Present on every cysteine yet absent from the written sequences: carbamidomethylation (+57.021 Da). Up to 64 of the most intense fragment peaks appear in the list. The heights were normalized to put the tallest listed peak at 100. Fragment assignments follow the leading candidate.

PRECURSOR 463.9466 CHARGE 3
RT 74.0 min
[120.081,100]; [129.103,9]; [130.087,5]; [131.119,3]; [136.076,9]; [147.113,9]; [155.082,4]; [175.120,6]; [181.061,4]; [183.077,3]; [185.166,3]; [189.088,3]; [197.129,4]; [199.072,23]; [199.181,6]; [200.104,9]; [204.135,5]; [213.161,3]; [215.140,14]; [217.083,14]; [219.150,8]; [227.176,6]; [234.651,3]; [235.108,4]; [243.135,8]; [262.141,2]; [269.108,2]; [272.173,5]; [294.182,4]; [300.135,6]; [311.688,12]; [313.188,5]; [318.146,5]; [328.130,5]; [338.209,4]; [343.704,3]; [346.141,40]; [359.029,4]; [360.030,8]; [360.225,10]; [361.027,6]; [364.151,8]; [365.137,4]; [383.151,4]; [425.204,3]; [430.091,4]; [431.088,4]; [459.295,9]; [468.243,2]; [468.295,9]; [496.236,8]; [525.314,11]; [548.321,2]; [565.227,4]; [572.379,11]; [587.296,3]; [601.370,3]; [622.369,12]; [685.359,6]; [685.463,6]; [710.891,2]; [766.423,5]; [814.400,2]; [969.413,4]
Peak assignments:
175.120	y1
272.173	y2
468.295	y4
234.651	y4²⁺
525.314	y5
622.369	y6
311.688	y6²⁺
766.423	y8
200.104	b2
313.188	b3
183.077	b2-NH3
Peptide call: AQLLVVGSPGPVPR (prob. 99%)
PTMs: none; Formula: C63H108N18O17; Calculated mass: 1388.8140 Da; Matched intensity: 15%; Bonds covered: 8 of 13; Protein match: Neural cell adhesion molecule L1 (L1CAM, P32004); Neutral mass: 1388.818 Da; Stretches of unproven order: A1-Q2, L4-V6, G7-S8, P11-V12

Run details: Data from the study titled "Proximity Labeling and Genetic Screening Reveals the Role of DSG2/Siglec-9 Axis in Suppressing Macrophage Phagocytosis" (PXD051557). The sample was prepared from Homo sapiens. Sample conditions: strain: A375 melanoma cell line; material: cells; extract: streptavidin enrichment of biotinylated proteins. The sample was digested using trypsin. The spectra come from Q Exactive, and fragmentation was by HCD.